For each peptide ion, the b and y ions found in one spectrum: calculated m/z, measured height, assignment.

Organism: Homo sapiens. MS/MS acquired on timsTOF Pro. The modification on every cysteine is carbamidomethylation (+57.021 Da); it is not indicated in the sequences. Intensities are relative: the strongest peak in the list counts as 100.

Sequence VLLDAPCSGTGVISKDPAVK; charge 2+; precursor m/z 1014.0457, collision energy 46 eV
213.160 54 b2+
317.218 45 y3+
326.244 32 b3+
414.271 100 y4+
441.271 69 b4+
512.308 48 b5+
529.298 34 y5+
609.361 41 b6+
657.393 8 y6+
744.425 30 y7+
769.391 24 b7+
856.423 16 b8+
857.509 48 y8+
1013.599 40 y10+
1014.492 48 b10+
1418.731 19 y14+
1515.784 17 y15+
1613.820 34 b16+

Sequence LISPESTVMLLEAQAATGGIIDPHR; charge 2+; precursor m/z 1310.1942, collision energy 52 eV
409.231 16 y3+
524.258 100 y4+
627.335 16 b6+
637.342 47 y5+
807.447 31 y7+
827.451 34 b8+
864.469 71 y8+
958.491 59 b9+
965.516 37 y9+
1036.553 16 y10+
1071.575 82 b10+
1107.591 90 y11+
1306.686 35 y13+
1435.729 66 y14+
1512.798 15 b14+

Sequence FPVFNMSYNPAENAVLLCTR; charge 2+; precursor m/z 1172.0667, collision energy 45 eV
245.128 48 b2+
276.167 83 y2+
436.197 98 y3+
491.265 30 b4+
549.281 67 y4+
605.308 32 b5+
662.365 100 y5+
736.349 57 b6+
761.434 30 y6+
823.381 15 b7+
832.471 14 y7+
946.514 12 y8+
986.444 35 b8+
1075.556 72 y9+
1100.487 25 b9+
1243.646 63 y11+
1357.689 57 y12+
1607.785 16 y14+

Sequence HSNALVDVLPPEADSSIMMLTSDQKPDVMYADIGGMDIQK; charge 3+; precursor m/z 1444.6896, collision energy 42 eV
523.262 53 b5+
748.366 12 y7+
861.450 12 y8+
949.510 28 b9+
954.963 15 y17++
1440.686 78 y13+
1446.691 100 b27++
1458.722 27 b14+